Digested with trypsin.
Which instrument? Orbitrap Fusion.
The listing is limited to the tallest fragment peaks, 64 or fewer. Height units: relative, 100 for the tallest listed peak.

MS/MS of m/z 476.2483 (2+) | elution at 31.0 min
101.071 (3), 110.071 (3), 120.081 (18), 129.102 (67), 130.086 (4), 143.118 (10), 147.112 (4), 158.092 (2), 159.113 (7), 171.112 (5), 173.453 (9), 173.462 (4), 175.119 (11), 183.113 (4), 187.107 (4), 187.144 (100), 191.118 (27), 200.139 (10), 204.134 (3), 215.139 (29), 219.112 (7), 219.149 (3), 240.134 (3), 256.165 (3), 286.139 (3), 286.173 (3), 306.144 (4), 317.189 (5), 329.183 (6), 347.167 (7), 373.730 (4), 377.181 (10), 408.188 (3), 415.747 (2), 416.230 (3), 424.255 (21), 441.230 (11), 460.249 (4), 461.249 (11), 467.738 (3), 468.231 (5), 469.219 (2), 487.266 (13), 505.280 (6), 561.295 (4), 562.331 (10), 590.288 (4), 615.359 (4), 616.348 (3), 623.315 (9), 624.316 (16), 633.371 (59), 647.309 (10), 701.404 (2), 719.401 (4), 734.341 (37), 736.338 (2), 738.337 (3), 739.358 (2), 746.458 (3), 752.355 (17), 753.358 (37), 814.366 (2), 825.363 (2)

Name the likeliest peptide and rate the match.
AKEYLGDR - high, 98%

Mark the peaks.
m/z 734.341: y6-H2O
m/z 752.355: y6
m/z 175.119: y1
m/z 200.139: b2
m/z 623.315: y5
m/z 347.167: y3
m/z 329.183: b3
m/z 460.249: y4
m/z 183.113: b2-NH3
m/z 467.738: prec-NH3²⁺
m/z 158.092: y1-NH3

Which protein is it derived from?
Deoxyribose-phosphate aldolase (deoC, C0D4T2, [Clostridium] asparagiforme), residues 49 to 56.